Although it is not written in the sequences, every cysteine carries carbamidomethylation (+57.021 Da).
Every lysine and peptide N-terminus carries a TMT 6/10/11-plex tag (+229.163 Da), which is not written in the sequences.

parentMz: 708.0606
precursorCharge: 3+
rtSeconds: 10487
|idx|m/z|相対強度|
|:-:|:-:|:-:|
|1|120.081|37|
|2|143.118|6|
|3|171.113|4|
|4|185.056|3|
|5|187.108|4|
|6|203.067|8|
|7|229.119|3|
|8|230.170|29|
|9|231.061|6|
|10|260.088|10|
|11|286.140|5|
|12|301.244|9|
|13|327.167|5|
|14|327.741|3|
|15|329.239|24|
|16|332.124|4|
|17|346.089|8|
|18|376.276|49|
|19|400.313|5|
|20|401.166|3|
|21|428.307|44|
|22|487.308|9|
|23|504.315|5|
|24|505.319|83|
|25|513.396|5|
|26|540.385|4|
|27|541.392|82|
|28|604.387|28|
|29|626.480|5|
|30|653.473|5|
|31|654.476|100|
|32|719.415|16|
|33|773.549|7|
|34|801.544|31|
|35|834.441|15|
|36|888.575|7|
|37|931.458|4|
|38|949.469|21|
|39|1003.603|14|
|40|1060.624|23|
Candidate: VVLLFSDGLDDDVEK - 99%
Molecular formula: C90[13C]8H158N18[15N]2O31; Explained intensity: 96%; Neutral mass: 2121.160 Da
Fragment annotation: {"120.081": "Imm-F", "143.118": "internal GL-CO", "171.113": "internal GL", "185.056": "internal SD-H2O", "203.067": "internal SD", "229.119": "internal LD", "230.170": "intact tag", "231.061": "internal DD", "260.088": "internal SDG", "286.140": "internal DGL", "301.244": "a1", "329.239": "b1", "346.089": "internal DDD", "376.276": "y1", "400.313": "a2", "401.166": "internal DGLD", "428.307": "b2", "487.308": "y2-H2O", "505.319": "y2", "513.396": "a3", "541.392": "b3", "604.387": "y3", "626.480": "a4", "654.476": "b4", "719.415": "y4", "773.549": "a5", "801.544": "b5", "834.441": "y5", "888.575": "b6", "931.458": "y6-H2O", "949.469": "y6", "1003.603": "b7", "1060.624": "b8"}

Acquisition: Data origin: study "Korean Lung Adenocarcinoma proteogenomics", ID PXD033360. Organism(s): Homo sapiens. Proteolysis was carried out with trypsin. Acquisition: HCD on Q Exactive.